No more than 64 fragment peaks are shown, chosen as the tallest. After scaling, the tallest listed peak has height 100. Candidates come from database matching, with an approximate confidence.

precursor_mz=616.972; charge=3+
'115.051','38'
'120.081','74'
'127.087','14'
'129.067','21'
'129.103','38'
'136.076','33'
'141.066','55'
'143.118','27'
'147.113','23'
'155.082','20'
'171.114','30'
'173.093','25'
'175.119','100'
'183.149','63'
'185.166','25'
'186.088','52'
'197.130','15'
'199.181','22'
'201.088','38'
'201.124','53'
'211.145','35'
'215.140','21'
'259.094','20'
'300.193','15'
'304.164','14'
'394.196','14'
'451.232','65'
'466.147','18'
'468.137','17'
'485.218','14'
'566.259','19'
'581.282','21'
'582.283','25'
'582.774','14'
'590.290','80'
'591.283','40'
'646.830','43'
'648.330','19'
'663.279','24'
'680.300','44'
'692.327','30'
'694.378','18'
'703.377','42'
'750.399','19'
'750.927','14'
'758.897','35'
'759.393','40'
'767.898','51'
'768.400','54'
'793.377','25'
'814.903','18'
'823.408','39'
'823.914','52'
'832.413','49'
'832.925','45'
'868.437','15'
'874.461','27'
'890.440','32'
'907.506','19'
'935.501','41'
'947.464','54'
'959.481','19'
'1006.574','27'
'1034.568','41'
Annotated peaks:
175.12: y1 +R
304.16: y2 +E
451.23: y3 +F
566.26: y4 +D
680.30: y5 +N
793.38: y6 +L
890.44: y7 +P
947.46: y8 +G
767.90: y13²⁺
832.41: y14²⁺ +E
115.05: b2 +GG
186.09: b3 +A
466.15: b5 +EE(+21.98)
692.33: b7 +IL
959.48: b10 +PLG
663.28: y5-NH3
758.90: y13-H2O²⁺
759.39: y13-NH3²⁺
823.41: y14-H2O²⁺
823.91: y14-NH3²⁺
127.09: GP-CO internal
129.07: GA internal
143.12: LG-CO internal
155.08: GP internal
171.11: LG internal
173.09: AE-CO internal
183.15: LP-CO internal
201.09: AE internal
211.15: LP internal
120.08: F immonium
768.40: y13²⁺+i
Assignment: GGAEEILPLGPLNDFER with a sodium ion in place of a proton (+21.982 Da); the site is not settled
Match confidence: good
Observed mass: 1847.894 Da

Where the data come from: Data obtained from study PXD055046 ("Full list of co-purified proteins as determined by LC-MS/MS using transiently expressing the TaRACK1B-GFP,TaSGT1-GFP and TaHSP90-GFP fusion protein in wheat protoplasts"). The sample derives from Triticum aestivum. Sample details: material: protoplasts; genotype: transient expression of TaSGT1-GFP; treatment: bait TaSGT1-GFP; time: 16 h after transfection; extract: immunoprecipitation eluate. The digestion used trypsin. Which fragmentation method? HCD.